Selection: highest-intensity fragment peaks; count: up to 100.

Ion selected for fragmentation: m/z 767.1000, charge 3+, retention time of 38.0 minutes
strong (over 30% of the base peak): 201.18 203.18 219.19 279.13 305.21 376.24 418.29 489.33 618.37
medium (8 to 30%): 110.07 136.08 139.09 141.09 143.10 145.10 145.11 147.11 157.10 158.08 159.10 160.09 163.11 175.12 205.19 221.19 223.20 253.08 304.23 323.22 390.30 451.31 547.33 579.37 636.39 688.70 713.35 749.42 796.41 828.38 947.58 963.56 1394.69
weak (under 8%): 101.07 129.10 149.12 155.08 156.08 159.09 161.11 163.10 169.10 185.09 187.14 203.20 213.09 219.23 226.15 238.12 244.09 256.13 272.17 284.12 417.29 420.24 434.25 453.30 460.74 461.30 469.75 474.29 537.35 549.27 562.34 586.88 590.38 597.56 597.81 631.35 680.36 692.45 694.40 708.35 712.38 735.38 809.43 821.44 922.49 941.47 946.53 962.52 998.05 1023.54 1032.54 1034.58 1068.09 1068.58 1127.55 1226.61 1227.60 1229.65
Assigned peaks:
  175.12 y_1
  713.35 y_6
  828.38 y_7
  941.47 y_8
  1127.55 y_9
  1226.61 y_10
  1394.69 y_12
  962.52 y_14^2
  376.24 b_1
  453.30 b_3^2
  537.35 b_5^2
  586.88 b_6^2
  110.07 imm. H
  159.09 imm. W
  1227.60 y_10 13C
Assignment: (+304.21)-APK(+304.21)PAVWIDC(+57.02)GIHAR
Assignment confidence: 0.75

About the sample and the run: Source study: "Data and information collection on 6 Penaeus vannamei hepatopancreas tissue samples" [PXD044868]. In terms of species, the sample is from Penaeus vannamei. Conditions of this sample: material: hepatopancreas; treatment: white spot syndrome virus infection; time: 12 h post infection. The protein sample was treated with trypsin for digestion. Instrument for these spectra: Q Exactive HF.